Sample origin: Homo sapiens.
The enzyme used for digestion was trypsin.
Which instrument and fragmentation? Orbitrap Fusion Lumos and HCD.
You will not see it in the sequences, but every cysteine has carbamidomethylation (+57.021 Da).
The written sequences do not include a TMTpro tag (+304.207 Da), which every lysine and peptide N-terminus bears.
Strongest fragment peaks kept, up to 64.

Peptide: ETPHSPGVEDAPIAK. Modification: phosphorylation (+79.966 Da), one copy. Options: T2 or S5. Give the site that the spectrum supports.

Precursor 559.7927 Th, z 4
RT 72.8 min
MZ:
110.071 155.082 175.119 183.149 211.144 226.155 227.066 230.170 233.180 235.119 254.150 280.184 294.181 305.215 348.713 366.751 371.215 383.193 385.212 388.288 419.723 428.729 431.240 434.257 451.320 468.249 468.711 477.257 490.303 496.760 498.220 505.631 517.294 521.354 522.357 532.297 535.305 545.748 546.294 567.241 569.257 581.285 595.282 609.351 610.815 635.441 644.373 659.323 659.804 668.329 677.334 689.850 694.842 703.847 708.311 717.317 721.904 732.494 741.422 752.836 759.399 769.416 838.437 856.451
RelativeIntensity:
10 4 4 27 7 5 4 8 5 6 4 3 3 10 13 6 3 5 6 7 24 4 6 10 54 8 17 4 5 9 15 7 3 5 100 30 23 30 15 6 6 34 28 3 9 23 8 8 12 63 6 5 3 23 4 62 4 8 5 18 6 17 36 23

Agreement with b4^2+ at 385.212 and b4 at 769.416 is found for S5 but not for T2. The site is S5, that is, ETPHS(+79.97)PGVEDAPIAK.

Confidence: confident
Peak identities:
y2 522.36
b10-98^2+ 668.33
b10^2+ 717.32
y1 451.32
b5-98 838.44
b7^2+ 545.75
b8^2+ 595.28
internal-PI-28 183.15
b5-98^2+ 419.72
b11-98^2+ 703.85
y3 635.44
b2 535.31
b11^2+ 752.84
b5^2+ 468.71
b4 769.42
b8-98^2+ 546.29
internal-PGVED 498.22
b9^2+ 659.80
b1 434.26
whole tag 305.22
imm(H) 110.07
b7-98^2+ 496.76
b9-98^2+ 610.82
y4 732.49
b6-98^2+ 468.25
internal-PI 211.14
b4^2+ 385.21
internal-PH 235.12
internal-PGVEDA 569.26
y4^2+ 366.75
internal-PGVE 383.19
a4 741.42
b10-18^2+ 708.31
internal-PGV 254.15
internal-PG 155.08
b2-18 517.29